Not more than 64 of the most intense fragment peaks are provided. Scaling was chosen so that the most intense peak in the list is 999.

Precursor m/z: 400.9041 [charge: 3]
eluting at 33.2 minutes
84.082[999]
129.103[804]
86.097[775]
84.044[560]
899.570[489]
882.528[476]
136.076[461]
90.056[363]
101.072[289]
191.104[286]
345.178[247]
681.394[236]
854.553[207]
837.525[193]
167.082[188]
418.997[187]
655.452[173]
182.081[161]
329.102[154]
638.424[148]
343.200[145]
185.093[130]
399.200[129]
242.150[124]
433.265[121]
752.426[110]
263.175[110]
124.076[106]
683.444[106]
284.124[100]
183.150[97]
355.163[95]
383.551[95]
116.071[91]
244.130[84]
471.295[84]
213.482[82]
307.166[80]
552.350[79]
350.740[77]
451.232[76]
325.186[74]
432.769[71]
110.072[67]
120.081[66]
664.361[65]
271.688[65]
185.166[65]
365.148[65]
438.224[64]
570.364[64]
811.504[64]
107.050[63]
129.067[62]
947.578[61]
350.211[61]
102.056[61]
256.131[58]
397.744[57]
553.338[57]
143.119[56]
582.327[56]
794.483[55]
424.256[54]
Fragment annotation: y1 90.056 | y2 191.104 | b3 343.200 | b4 471.295 | b5 570.364 | b6 683.444 | b7 811.504 | b3-H2O 325.186 | b5-H2O 552.350 | b5-NH3 553.338 | b7-NH3 794.483 | b7-NH3^2+ 397.744 | b8-H2O^2+ 432.769 | b8-NH3^2+ 433.265 | a6 655.452 | imm(Q-NH3) 84.044 | imm(K-NH3) 84.082 | imm(L/I) 86.097 | imm(Q) 101.072
Candidate sequences:
- KVDKVIQAQTA [99%]
Modifications: none
Formula: C52H93N15O17
Calculated monoisotopic mass: 1199.6874 Da
Intensity explained: 40%
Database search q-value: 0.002
Measured neutral mass: 1199.690 Da

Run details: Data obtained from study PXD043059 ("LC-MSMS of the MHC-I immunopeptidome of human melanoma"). The sample material stems from Homo sapiens. Sample details: extract: MHC class I immunoprecipitated peptides. The peptides went into the measurement without being digested by a protease. For these measurements the instrument was orbitrap.